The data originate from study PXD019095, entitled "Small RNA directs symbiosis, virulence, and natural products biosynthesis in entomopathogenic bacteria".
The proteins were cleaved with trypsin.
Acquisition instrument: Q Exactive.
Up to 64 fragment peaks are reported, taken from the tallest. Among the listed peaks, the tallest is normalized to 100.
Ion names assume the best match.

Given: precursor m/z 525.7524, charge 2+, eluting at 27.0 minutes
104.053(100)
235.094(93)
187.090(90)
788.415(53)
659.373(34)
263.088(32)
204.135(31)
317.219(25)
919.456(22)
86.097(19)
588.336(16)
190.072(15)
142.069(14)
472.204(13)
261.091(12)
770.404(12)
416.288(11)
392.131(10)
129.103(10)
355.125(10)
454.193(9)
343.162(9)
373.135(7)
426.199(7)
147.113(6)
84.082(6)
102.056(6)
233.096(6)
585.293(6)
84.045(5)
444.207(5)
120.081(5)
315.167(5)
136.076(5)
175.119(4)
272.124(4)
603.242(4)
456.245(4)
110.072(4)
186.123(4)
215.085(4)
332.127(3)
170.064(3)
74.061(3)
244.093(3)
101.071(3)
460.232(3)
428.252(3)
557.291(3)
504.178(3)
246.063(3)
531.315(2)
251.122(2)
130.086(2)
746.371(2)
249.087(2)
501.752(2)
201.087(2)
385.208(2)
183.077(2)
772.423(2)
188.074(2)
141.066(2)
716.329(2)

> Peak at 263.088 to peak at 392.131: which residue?
With a residue mass of 129.043, glutamate (E) matches the gap of 129.043.

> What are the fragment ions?
y1 = 147.113 | y2 = 204.135 | y3 = 317.219 | y4 = 416.288 | y5 = 531.315 | y6 = 588.336 | y7 = 659.373 | y8 = 788.415 | y9 = 919.456 | y9 2+ = 460.232 | b2 = 263.088 | b3 = 392.131 | y1-H2O = 129.103 | y1-NH3 = 130.086 | y2-H2O = 186.123 | y8-H2O = 770.404 | a2 = 235.094 | int EA-H2O = 183.077 | int EA = 201.087 | int ME-CO = 233.096 | int AGD = 244.093 | int ME = 261.091 | int GDV = 272.124 | int MEA = 332.127 | int AGDV = 343.162 | int EAGD = 373.135 | int GDVI = 385.208 | immonium E-H2O = 84.045 | immonium K-NH3 = 84.082 | immonium L/I = 86.097 | immonium E = 102.056 | immonium M = 104.053

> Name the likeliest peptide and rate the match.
{"MMEAGDVIGK": "99%"}

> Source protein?
Zinc-binding dehydrogenase (GPY51_04005, A0A6L9JMU7), residues 321 to 330.

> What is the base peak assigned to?
You are looking at immonium M at m/z 104.053, which corresponds to the immonium ion of methionine.